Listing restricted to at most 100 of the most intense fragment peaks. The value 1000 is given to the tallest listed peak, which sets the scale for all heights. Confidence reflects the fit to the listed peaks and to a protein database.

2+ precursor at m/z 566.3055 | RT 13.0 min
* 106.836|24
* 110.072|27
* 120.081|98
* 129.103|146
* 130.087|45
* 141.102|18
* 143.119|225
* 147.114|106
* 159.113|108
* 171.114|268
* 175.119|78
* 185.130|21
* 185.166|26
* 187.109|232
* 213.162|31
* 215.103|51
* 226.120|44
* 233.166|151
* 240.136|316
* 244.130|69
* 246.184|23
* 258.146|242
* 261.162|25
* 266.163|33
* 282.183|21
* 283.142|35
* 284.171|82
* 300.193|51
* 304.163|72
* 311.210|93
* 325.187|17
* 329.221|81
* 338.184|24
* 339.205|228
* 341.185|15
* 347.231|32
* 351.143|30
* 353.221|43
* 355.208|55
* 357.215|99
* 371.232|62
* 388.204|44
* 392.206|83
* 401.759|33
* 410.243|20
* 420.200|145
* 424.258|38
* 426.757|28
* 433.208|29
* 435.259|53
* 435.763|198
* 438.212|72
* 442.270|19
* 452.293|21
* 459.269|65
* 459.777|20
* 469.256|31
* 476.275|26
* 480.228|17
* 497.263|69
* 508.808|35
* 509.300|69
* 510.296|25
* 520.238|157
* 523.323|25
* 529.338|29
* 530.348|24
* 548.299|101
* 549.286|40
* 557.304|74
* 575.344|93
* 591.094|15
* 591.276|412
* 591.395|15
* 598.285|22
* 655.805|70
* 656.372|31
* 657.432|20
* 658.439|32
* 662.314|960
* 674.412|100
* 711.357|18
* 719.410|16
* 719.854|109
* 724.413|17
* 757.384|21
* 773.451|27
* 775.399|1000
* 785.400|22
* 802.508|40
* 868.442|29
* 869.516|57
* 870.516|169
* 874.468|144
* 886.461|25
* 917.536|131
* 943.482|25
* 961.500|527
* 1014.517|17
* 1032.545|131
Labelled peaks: 175.119 y_1 +R; 304.163 y_2 +E; 433.208 y_3 +E; 520.238 y_4 +S; 591.276 y_5 +A; 662.314 y_6 +A; 775.399 y_7 +I; 388.204 y_7++; 874.468 y_8 +V; 961.500 y_9 +S; 1032.545 y_10 +A; 171.114 b_2 +VA; 258.146 b_3 +S; 357.215 b_4 +V; 757.384 y_7-H2O; 943.482 y_9-H2O; 240.136 b_3-H2O; 339.205 b_4-H2O; 452.293 b_5-H2O; 523.323 b_6-H2O; 143.119 a_2; 329.221 a_4; 557.304 precursor-H2O++; 159.113 SV-CO internal; 185.130 IA internal; 185.166 VI-CO internal; 187.109 SV internal; 213.162 VI internal; 282.183 SVI-H2O internal; 300.193 SVI internal; 371.232 ASVI internal
Possible identities:
1) VASVIAASEER (0.99)
Modifications: none | Formula: C47H82N14O18 | Backbone bonds with an ion: 10 of 10 | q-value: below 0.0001 | Protein's organism: Acididesulfobacillus acetoxydans | Observed mass: 1130.596 Da
Likely also present: DVDKVVETVK, charge 2, m/z 566.32; its peaks: 147.114 y_1; 215.103 b_2; 246.184 y_2; 347.231 y_3; 476.275 y_4; 575.344 y_5; 674.412 y_6; 802.508 y_7; 886.461 b_8; 917.536 y_8

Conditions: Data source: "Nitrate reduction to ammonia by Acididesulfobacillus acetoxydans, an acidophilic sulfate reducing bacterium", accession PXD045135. Source organism: Acididesulfobacillus acetoxydans. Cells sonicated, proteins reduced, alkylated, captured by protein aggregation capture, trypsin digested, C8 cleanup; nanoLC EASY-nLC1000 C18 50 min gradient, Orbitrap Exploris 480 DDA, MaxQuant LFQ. Experimental condition: strain: DSM 29876; material: cells; medium: anoxic basal medium with glycerol and yeast extract; time: mid-exponential phase; treatment: nitrate as electron acceptor (20 mM nitrate). The digesting enzyme was trypsin. Fragment spectra were generated by HCD and measured on Orbitrap Exploris 480.